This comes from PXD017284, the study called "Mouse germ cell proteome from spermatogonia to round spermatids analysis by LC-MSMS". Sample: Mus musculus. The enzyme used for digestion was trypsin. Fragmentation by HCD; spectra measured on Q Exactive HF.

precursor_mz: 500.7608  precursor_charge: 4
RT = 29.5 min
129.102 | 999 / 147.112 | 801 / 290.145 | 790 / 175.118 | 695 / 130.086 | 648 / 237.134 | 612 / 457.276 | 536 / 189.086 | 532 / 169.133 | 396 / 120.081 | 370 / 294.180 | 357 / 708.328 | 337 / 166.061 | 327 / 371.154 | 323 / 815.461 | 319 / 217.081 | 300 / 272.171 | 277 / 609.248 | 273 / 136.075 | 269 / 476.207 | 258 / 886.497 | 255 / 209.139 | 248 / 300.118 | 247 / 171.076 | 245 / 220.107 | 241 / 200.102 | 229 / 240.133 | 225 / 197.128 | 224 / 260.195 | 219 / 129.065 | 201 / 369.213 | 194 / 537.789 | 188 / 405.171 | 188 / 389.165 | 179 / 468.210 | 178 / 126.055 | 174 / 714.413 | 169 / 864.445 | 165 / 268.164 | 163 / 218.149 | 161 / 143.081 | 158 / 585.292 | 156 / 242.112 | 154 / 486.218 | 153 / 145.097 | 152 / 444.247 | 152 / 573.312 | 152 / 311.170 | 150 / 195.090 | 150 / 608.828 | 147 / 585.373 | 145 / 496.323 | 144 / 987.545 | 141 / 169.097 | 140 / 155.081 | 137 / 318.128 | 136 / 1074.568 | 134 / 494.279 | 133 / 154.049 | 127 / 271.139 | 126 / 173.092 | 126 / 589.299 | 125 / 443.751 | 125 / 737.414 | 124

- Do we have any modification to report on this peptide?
  No reportable modification.

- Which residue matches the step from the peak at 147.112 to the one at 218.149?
  The spacing of 71.037 matches alanine (A), whose residue mass is 71.037.

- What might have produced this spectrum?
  {"SETAPVAQAASTATEKPAAAK": "very strong, 99%"}

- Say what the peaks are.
  y1-H2O	129.102
y1-NH3	130.086
y3++	145.097
y1	147.112
a2	189.086
b2	217.081
y2	218.149
internal PAA	240.133
internal APV	268.164
internal AQA	271.139
b3-H2O	300.118
internal PAAA	311.170
b3	318.128
internal TAPV	369.213
b4-H2O	371.154
b4	389.165
y9++	443.751
y5	457.276
b5-H2O	468.210
b5	486.218
y10++	494.279
y11++	537.789
y12++	573.312
b6	585.292
y6	585.373
y13++	608.828
y7	714.413
y8	815.461
y9	886.497
y10	987.545
y11	1074.568

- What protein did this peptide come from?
  Histone H1.1 (H1-1, P43275), residues 2 to 22.

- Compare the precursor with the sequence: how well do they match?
  The m/z calculates to 500.7628, so the error is -4.0 ppm.

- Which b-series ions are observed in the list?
  b2, b3, b4, b5 and b6.